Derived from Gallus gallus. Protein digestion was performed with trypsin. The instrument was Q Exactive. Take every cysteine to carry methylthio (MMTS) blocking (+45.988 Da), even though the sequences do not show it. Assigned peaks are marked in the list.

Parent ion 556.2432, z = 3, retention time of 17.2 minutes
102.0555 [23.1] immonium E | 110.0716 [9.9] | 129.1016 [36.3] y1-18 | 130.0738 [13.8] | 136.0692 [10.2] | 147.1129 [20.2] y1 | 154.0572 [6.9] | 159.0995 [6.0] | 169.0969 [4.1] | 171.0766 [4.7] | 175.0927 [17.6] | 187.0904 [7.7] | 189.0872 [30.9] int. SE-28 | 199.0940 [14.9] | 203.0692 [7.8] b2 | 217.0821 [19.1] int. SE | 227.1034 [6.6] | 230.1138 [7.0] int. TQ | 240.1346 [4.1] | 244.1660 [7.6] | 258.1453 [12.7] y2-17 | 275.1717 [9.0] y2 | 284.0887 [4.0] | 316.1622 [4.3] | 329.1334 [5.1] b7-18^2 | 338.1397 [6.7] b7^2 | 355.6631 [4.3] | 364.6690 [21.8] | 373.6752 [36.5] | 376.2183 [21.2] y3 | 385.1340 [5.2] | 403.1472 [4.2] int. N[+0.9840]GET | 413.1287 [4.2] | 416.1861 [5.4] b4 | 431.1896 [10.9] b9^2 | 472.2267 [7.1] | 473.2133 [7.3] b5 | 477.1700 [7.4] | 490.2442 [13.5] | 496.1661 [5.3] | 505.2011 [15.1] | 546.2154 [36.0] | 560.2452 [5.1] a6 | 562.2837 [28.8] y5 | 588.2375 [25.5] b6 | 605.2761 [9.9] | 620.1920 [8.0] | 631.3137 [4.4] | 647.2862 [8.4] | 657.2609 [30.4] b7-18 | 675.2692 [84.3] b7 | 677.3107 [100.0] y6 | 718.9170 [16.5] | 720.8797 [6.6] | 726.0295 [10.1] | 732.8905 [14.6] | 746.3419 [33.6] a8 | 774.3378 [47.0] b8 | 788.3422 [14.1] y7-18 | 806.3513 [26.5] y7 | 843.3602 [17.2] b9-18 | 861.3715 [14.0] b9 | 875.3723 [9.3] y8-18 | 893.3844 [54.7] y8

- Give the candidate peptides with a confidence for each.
  DSGRGDSVSEN[+0.9840]GETQK (very strong)

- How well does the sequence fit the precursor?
  The calculated m/z comes out at 556.2432, for an error of 0.0 ppm.

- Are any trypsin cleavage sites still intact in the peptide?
  It contains 1, located after R4.

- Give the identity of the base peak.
  The signal at m/z 677.3107 is annotated y6: the last 6 residues (NGETQK), charge 1+.

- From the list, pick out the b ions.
  b2, b4, b5, b6, b7, b8 and b9.